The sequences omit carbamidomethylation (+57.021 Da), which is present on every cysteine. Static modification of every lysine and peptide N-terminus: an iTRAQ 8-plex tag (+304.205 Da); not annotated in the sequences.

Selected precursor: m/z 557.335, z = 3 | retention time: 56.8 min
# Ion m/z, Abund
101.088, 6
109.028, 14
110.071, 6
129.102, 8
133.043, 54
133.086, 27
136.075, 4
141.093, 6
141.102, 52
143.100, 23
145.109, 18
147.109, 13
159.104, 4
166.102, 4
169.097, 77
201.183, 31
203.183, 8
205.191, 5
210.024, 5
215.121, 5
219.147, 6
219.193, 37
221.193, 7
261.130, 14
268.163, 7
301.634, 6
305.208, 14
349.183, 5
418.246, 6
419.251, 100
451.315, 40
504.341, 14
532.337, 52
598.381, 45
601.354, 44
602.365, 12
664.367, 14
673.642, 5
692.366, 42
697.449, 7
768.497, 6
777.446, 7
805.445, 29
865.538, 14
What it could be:
1) NICLPAVFK (99%)
PTMs: only the fixed ones; Theoretical neutral mass: 1668.9847 Da; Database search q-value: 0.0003; Order taken from the database: P5-A6
Fragment assignments: 133.04 [Imm-C(cam)]; 141.10 [int PA-28]; 169.10 [int PA]; 268.16 [int PAV]; 305.21 [tag ion]; 419.25 [b1]; 451.32 [y1]; 504.34 [a2]; 532.34 [b2]; 598.38 [y2]; 664.37 [a3]; 692.37 [b3]; 697.45 [y3]; 805.45 [b4]; 865.54 [y5]

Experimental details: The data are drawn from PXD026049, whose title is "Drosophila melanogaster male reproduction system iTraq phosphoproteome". The sample was sourced from Drosophila melanogaster. The sample: material: male reproductive system (testis, accessory gland, ejaculatory duct, ejaculatory bulb); extract: TiO2 phosphopeptide enrichment; mixed conditions: Wolbachia wMel-infected and uninfected males, 3 replicates each. Protein digestion was performed with trypsin. Setup: Q Exactive HF, HCD.